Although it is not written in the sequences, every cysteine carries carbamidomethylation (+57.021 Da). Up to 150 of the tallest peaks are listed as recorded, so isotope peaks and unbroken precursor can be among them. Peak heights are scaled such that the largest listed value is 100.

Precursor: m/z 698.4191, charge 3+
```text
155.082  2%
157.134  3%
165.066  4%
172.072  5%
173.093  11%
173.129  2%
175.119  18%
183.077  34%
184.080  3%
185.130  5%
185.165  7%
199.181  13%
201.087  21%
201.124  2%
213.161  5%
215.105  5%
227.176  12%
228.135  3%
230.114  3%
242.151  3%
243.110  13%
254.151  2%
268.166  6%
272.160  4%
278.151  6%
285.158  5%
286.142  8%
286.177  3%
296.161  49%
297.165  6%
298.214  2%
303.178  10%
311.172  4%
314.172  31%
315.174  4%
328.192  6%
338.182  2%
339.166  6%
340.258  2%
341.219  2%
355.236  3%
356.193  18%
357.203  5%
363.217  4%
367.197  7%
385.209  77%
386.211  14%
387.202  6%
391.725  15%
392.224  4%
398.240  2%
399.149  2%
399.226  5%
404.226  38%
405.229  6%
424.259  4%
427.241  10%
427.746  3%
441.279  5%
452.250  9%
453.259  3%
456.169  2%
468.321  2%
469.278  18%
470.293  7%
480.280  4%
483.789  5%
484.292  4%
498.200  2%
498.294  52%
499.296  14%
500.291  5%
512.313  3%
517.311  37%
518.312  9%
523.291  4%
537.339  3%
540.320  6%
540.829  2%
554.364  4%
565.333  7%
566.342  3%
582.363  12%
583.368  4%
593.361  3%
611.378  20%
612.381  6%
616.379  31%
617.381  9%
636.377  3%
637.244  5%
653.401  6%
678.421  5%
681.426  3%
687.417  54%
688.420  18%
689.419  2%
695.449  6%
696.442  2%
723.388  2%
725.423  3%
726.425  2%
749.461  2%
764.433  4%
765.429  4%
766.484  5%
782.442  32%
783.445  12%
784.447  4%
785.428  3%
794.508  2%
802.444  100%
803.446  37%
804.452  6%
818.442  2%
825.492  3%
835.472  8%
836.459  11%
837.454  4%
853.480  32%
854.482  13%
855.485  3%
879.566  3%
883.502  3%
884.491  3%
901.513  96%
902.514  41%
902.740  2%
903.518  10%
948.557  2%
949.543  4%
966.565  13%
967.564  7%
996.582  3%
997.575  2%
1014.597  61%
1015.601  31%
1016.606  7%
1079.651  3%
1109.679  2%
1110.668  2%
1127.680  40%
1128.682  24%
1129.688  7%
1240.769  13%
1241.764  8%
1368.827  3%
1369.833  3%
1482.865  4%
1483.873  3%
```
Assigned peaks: 157.13: internal LA-CO; 172.07: internal NG; 173.09: a2; 173.13: internal SL-CO; 175.12: y1; 183.08: b2-H2O; 184.08: b2-H2O M+1; 185.13: internal LA; 185.17: internal LV-CO; 199.18: internal II-CO; 201.09: b2; 201.12: internal SL; 213.16: internal LV; 215.11: internal VD; 227.18: internal II; 228.14: internal IN; 230.11: internal TQ; 242.15: internal GAI; 243.11: internal NGA; 254.15: internal SLA-H2O; 272.16: internal SLA; 285.16: internal ING; 286.14: internal VDA; 286.18: a3; 296.16: b3-H2O; 297.17: b3-H2O M+1; 298.21: internal LAI; 303.18: y2; 314.17: b3; 315.17: b3 M+1; 340.26: internal ILL; 341.22: internal IIN; 355.24: internal GAIL; 356.19: internal INGA; 367.20: b4-H2O; 385.21: b4; 386.21: b4 M+1; 387.20: y3-NH3; 398.24: internal IING; 399.23: internal LVDA; 404.23: y3; 405.23: y3 M+1; 480.28: b5-H2O; 498.29: b5; 499.30: y4-H2O; 517.31: y4; 518.31: y4 M+1; 593.36: b6-H2O; 611.38: b6; 612.38: b6 M+1; 616.38: y5; 617.38: y5 M+1; 687.42: y6; 688.42: y6 M+1; 689.42: y6 M+2; 725.42: b7; 726.43: b7 M+1; 764.43: b8-H2O; 782.44: b8; 783.45: b8 M+1; 784.45: b8 M+2; 802.44: y7; 803.45: y7 M+1; 804.45: y7 M+2; 835.47: b9-H2O; 836.46: b9-NH3; 853.48: b9; 854.48: b9 M+1; 855.49: b9 M+2; 883.50: y8-H2O; 884.49: y8-NH3; 901.51: y8; 902.51: y8 M+1; 903.52: y8 M+2; 948.56: b10-H2O; 949.54: b10-NH3; 966.57: b10; 967.56: b10 M+1; 996.58: y9-H2O; 1014.60: y9; 1015.60: y9 M+1; 1016.61: y9 M+2; 1079.65: b11; 1109.68: y10-H2O; 1127.68: y10; 1128.68: y10 M+1; 1129.69: y10 M+2; 1240.77: y11; 1241.76: y11 M+1; 1368.83: y13; 1369.83: y13 M+1; 1482.87: y14; 1483.87: y14 M+1
Sequence: (+42.01)-ASLAIINGAILLVDAVLTQR
Estimated probability: 0.45
Not ruled out: nothing close
Measured neutral mass: 2092.235 Da

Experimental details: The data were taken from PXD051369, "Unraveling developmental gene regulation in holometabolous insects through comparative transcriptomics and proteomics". Taxon: Bombyx mori. Sample details: material: whole animal; time: pupa, day 3 post-pupation; stage: pupa. The digestion used trypsin. The peptide ions were fragmented by HCD; the mass spectrometer was Orbitrap Exploris 480.